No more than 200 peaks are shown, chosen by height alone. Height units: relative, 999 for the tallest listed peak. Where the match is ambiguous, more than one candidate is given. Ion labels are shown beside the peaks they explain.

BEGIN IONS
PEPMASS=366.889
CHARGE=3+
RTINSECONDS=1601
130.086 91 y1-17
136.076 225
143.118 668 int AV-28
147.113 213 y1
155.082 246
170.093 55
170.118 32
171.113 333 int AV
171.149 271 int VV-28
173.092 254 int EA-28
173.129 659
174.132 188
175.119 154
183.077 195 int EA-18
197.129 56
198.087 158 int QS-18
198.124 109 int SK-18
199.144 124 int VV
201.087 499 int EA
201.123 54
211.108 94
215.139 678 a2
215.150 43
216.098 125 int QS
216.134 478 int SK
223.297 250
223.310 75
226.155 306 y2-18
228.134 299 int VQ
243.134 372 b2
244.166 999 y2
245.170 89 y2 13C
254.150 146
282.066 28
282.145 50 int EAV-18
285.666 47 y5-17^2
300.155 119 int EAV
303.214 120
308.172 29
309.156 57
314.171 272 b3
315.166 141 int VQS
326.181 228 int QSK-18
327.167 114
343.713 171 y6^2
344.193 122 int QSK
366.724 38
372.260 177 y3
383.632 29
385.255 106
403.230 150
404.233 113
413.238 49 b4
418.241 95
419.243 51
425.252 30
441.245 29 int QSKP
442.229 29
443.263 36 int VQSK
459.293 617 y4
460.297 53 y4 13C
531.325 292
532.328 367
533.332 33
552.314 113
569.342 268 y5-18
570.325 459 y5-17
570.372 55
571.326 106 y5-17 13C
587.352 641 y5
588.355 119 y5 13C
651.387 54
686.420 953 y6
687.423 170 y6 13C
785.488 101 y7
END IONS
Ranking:
#1 IEAVVQSKPK, near certain, 99%
Modifications: none
Monoisotopic mass: 1097.6445 Da
Backbone bonds with an ion: 8 of 9
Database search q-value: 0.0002

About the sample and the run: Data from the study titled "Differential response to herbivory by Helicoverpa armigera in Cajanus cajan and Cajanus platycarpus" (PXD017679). Derived from Cajanus cajan. Sample conditions: material: leaf. Enzymatic digestion was performed using trypsin. MS/MS acquired on Q Exactive HF.